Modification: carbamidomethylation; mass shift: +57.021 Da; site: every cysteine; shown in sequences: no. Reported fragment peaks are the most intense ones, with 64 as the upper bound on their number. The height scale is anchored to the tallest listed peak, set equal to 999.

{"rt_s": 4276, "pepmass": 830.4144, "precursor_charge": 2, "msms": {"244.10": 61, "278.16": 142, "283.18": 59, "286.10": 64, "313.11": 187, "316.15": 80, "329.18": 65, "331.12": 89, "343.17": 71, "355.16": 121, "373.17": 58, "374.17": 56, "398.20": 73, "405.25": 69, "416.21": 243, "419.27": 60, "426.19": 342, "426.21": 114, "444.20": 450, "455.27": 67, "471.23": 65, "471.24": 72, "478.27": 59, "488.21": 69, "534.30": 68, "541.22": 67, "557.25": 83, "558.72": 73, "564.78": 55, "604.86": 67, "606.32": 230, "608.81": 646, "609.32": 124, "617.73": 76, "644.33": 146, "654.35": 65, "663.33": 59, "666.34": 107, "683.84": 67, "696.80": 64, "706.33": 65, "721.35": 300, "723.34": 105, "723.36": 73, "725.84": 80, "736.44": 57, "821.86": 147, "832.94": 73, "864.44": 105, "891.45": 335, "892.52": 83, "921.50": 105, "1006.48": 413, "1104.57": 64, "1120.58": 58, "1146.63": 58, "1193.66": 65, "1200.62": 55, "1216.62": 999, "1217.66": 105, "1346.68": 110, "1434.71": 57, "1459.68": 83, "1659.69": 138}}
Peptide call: SLDGAPIDAVDQSLMK
How sure: confident, 99%
Chemical formula: C70H118N18O26S; Explained intensity: 60%; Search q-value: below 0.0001; Species: Bos taurus; Order taken from the database: S1-L2, P6-I7, A9-V10, S13-L14, M15-K16
Annotation:
278.16,y2
313.11,int(DQS-H2O)
316.15,b3
329.18,int(QSL)
331.12,int(DQS)
355.16,b4-H2O
373.17,b4
416.21,a5
426.19,b5-H2O
444.20,b5
478.27,y4
606.32,y5
608.81,y11++
644.33,y12++
654.35,b7
721.35,y6
891.45,y8
1006.48,y9
1216.62,y11
1459.68,y14

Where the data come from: The specimen is from Bos taurus. The sample: strain: Holstein (donor dams); material: pooled embryos; setting: developed in vivo; time: 8-12 cell stage. Digestion was done with trypsin. Instrument | timsTOF Pro.